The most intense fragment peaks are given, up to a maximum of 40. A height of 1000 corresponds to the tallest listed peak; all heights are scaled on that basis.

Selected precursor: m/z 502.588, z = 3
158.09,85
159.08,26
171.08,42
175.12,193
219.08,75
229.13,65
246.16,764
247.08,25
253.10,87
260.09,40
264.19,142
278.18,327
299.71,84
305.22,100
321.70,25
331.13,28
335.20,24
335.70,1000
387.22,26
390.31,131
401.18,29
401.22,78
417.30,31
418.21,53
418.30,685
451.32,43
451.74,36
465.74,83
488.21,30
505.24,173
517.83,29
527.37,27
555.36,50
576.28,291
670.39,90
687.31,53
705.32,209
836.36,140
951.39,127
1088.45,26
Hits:
1. [+304.2071]-LHDMEASGDAR (confident, 99%)
PTMs: a TMTpro tag on the N-terminus
Elemental formula: C55[13C]7H101N17[15N]2O22S
Intensity explained: 91%
Cleavages seen: 9 of 10
Source protein: Serine/threonine-protein kinase WNK2 (Wnk2, Q3UH66)
Residues: 2093-2103
Species: Mus musculus
Observed mass: 1504.742 Da
Annotated peaks: y1-NH3 at 158.09; int AS at 159.08; y1 at 175.12; int DM-CO at 219.08; y2-NH3 at 229.13; y2 at 246.16; int DM at 247.08; int HD at 253.10; int SGD at 260.09; b2²⁺ at 278.18; cleaved tag at 305.22; int ASGD at 331.13; b3²⁺ at 335.70; a1 at 390.31; y4-NH3 at 401.18; b4²⁺ at 401.22; y4 at 418.21; b1 at 418.30; b5²⁺ at 465.74; y5-NH3 at 488.21; y5 at 505.24; a2 at 527.37; b2 at 555.36; y6 at 576.28; b3 at 670.39; y7-H2O at 687.31; y7 at 705.32; y8 at 836.36; y9 at 951.39; y10 at 1088.45

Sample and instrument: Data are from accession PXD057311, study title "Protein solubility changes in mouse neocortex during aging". The origin of the sample is Mus musculus. Conditions of this sample: run type: fraction series; material: neocortex; fraction: basic pH fraction 42. Digestion enzyme: trypsin. Spectra from Orbitrap Exploris 480, fragmentation method HCD.